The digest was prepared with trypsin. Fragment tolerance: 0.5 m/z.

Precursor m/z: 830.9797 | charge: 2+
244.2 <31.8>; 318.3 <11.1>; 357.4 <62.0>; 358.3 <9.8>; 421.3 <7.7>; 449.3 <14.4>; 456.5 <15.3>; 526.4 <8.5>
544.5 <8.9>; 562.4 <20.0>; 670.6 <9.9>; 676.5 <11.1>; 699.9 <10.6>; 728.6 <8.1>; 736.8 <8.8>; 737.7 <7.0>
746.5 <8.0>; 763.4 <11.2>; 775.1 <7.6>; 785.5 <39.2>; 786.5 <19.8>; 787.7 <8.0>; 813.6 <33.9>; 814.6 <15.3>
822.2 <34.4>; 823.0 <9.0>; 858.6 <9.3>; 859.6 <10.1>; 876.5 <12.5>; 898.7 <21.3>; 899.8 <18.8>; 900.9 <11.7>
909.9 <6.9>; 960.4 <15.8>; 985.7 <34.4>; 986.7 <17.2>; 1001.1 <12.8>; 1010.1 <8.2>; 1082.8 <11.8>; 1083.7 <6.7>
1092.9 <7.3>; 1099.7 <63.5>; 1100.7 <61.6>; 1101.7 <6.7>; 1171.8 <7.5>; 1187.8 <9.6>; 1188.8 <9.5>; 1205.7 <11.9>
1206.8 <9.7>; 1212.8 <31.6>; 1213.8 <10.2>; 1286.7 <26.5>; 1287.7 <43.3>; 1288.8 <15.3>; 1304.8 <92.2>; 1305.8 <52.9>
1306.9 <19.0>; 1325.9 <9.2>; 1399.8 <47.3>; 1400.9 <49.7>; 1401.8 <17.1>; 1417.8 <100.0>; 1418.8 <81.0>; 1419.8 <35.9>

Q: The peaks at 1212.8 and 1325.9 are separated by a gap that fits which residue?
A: The two peaks differ by 113.1; this matches leucine or isoleucine (L/I), residue mass 113.1.

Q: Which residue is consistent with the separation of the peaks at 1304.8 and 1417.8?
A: It works out to 113.0, which fits leucine or isoleucine (L/I) (residue mass 113.1).

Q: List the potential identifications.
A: STFLLNSIDTLVLPK [99%]

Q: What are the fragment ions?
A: 244.2 -> y2; 357.4 -> y3; 456.5 -> y4; 670.6 -> y6; 785.5 -> y7; 898.7 -> y8; 985.7 -> y9; 1099.7 -> y10; 1212.8 -> y11; 1325.9 -> y12; 449.3 -> b4; 562.4 -> b5; 676.5 -> b6; 763.4 -> b7; 876.5 -> b8; 1205.7 -> b11; 1304.8 -> b12; 1417.8 -> b13; 318.3 -> b3-18; 544.5 -> b5-18; 746.5 -> b7-17; 858.6 -> b8-18; 859.6 -> b8-17; 1187.8 -> b11-18; 1286.7 -> b12-18; 1287.7 -> b12-17; 1399.8 -> b13-18; 1400.9 -> b13-17; 421.3 -> a4; 822.2 -> parent-18^2; 358.3 -> y3+i; 786.5 -> y7+i; 986.7 -> y9+i; 1206.8 -> b11+i; 1213.8 -> y11+i; 1288.8 -> b12-17+i; 1305.8 -> b12+i; 1401.8 -> b13-17+i; 1418.8 -> b13+i

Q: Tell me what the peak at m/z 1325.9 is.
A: The signal at m/z 1325.9 is annotated y12: the last 12 residues (LLNSIDTLVLPK), charge 1+.

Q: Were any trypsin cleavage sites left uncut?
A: Missed sites: 0.